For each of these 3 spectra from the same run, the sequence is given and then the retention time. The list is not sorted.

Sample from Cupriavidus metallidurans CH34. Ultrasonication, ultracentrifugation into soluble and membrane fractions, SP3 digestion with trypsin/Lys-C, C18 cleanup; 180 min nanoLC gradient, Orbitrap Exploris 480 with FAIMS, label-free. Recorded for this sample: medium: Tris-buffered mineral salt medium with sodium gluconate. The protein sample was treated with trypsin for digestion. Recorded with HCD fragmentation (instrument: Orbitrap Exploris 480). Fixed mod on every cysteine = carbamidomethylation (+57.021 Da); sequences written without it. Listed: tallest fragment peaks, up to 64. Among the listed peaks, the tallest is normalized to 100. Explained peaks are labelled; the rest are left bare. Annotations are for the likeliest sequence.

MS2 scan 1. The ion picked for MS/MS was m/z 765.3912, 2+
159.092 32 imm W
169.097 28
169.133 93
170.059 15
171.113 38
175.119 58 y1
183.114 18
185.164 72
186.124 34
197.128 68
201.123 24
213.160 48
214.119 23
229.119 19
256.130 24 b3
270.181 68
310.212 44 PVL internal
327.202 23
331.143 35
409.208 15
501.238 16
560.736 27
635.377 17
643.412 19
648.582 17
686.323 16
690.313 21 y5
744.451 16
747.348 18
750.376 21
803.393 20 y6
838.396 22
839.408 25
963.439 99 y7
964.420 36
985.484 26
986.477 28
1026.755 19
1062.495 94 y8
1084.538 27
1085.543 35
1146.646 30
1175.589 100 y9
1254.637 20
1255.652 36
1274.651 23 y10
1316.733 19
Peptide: SAPVLVCLWEEAR
Confidence in the match: 99%
Other possibilities: none in contention
Retention time: 125.8 min

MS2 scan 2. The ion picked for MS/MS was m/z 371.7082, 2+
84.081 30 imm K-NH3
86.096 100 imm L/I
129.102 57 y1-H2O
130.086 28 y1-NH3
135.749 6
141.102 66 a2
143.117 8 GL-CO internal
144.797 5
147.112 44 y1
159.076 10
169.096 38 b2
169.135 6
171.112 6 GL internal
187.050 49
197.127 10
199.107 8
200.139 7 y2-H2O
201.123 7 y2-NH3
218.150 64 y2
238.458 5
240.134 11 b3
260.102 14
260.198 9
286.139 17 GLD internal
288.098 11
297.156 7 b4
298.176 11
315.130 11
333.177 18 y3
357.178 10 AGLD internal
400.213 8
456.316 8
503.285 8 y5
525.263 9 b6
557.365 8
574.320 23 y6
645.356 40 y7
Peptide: PAAGLDAK
Confidence in the match: 99%
Other possibilities: none in contention
Retention time: 76.5 min

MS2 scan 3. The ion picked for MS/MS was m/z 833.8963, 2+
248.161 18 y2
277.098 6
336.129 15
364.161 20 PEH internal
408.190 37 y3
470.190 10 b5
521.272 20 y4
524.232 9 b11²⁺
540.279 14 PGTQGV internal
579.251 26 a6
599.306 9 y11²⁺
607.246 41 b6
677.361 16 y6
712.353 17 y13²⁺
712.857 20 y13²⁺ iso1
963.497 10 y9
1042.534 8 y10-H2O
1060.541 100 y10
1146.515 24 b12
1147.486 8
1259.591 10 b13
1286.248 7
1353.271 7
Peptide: AGDPEHPGTQGVLCTK
Confidence in the match: 99%
Other possibilities: none in contention
Retention time: 37.0 min